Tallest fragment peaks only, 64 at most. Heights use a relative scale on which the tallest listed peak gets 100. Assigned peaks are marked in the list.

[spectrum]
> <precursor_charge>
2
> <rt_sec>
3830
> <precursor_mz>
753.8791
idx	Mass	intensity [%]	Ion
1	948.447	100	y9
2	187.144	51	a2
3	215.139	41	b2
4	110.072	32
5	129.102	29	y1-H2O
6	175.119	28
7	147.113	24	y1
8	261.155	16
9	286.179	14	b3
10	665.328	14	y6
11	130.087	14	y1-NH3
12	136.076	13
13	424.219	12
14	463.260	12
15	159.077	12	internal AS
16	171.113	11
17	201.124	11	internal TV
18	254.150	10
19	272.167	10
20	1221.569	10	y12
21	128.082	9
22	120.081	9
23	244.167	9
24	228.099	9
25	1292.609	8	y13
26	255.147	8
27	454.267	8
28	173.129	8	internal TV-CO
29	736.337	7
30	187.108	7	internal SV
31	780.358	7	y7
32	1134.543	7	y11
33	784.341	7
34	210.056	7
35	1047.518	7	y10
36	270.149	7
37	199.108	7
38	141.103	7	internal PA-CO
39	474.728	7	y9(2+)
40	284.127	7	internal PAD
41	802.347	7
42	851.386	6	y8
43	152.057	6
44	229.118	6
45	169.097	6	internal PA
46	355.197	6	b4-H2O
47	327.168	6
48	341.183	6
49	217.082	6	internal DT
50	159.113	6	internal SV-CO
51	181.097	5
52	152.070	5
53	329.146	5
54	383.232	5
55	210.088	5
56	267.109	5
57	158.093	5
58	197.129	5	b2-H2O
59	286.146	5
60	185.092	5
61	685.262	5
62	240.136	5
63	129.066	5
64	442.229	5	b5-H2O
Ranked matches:
1. TLASSVPADTGC[+57.0215]TVK, probability 99%
Mods: carbamidomethylation on C12
Explained intensity: 57%
Backbone bonds with an ion: 9 of 14
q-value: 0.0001
From protein: Protein irg-7 (irg-7, A0A131MBU3)
Protein positions: 985-999
Protein's organism: Caenorhabditis elegans
Residues whose order the peaks leave open: T1-L2, T10-V14

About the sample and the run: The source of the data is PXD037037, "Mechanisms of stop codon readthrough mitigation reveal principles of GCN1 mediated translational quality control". Species in the dataset: Caenorhabditis elegans and Homo sapiens. Proteolysis was carried out with trypsin. Fragmentation by HCD; spectra measured on Q Exactive HF.